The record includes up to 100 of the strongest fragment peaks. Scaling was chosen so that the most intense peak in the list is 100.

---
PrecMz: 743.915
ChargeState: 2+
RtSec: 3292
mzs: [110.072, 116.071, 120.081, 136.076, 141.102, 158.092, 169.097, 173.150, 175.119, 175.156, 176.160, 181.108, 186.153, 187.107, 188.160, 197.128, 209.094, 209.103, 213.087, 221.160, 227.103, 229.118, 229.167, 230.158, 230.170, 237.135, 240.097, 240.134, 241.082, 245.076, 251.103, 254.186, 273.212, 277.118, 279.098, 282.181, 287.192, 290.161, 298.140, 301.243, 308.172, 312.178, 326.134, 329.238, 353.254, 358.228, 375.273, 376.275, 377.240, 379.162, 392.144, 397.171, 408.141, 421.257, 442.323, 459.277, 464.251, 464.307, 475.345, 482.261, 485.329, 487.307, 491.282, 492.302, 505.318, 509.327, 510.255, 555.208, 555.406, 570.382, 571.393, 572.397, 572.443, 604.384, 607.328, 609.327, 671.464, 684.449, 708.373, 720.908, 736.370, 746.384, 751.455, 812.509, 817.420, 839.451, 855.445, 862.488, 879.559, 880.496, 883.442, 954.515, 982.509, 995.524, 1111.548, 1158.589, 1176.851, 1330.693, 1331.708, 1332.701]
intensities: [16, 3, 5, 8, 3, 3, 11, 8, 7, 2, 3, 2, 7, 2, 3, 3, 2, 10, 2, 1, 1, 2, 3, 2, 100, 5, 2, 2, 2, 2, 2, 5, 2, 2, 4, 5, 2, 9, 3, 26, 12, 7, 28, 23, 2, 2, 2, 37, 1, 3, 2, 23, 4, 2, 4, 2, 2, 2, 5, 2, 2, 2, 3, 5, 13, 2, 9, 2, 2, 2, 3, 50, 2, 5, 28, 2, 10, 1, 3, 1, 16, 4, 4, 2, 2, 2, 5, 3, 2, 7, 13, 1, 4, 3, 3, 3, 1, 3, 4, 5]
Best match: [TMT6plex]-VYDEFVEK[TMT6plex] [0.99]
Formula: C64[13C]8H109N11[15N]2O20 | Intensity explained: 48% | Bonds covered: 7 of 7 | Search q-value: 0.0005 | Measured neutral mass: 1485.815 Da
Matched peaks:
120.081  imm(F)
136.076  imm(Y)
230.170  intact tag
301.243  a1
329.238  b1
376.275  y1
392.144  int DEF
408.141  int YDE
464.307  a2
487.307  y2-H2O
492.302  b2
505.318  y2
555.208  int YDEF
604.384  y3
607.328  b3
708.373  a4
736.370  b4
751.455  y4
855.445  a5
862.488  y5-H2O
880.496  y5
883.442  b5
954.515  a6
982.509  b6
995.524  y6
1111.548  b7
1158.589  y7

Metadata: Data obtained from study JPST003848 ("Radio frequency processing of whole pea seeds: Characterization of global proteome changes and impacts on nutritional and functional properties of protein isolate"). Sample species: Lathyrus oleraceus subsp. oleraceus. Recorded for this sample: material: seed protein isolate. Proteolytic enzyme: trypsin. Instrument: Q Exactive, HCD.